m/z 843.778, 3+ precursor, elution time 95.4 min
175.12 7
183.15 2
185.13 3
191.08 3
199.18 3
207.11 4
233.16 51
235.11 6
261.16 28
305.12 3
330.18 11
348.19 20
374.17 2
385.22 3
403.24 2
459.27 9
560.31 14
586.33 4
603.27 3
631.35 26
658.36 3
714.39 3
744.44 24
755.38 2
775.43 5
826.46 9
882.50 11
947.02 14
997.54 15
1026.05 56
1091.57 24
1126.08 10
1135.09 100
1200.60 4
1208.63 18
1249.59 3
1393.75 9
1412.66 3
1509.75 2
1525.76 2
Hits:
1. IFSMGTELTRPFEYLLATGNLR	99%
Modifications: none
Elemental formula: C115H181N29O33S
Matched intensity: 91%
Bond coverage: 15 of 21
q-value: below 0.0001
Protein match: DNA-directed RNA polymerase I subunit RPA2 (Polr1b, P70700)
Position in protein: 419-440
Species: Mus musculus
Residues the ladder does not order: L8-T9, P11-E13, Y14-L15, G19-L21
Peaks accounted for:
175.12 7 y1
183.15 2 ?
185.13 3 LA internal
191.08 3 ?
199.18 3 ?
207.11 4 FS-CO internal
233.16 51 a2
235.11 6 FS internal
261.16 28 b2
305.12 3 ?
330.18 11 b3-H2O
348.19 20 b3
374.17 2 PFE internal
385.22 3 y3-NH3
403.24 2 ?
459.27 9 y4
560.31 14 y5
586.33 4 ?
603.27 3 ?
631.35 26 y6
658.36 3 ?
714.39 3 ?
744.44 24 y7
755.38 2 b13^2
775.43 5 y13^2
826.46 9 ?
882.50 11 y15^2
947.02 14 y16^2
997.54 15 y17^2
1026.05 56 y18^2
1091.57 24 y19^2
1126.08 10 y20-H2O^2
1135.09 100 y20^2
1200.60 4 ?
1208.63 18 y21^2
1249.59 3 ?
1393.75 9 y12
1412.66 3 ?
1509.75 2 b13
1525.76 2 ?

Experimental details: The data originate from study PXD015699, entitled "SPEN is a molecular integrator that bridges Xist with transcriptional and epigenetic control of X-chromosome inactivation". The sample analysed here came from Mus musculus. Conditions of this sample: material: nuclear extract; extract: GFP-trap immunoprecipitate. Digestion of the proteins employed trypsin. MS/MS on Q Exactive HF-X, fragmentation by HCD.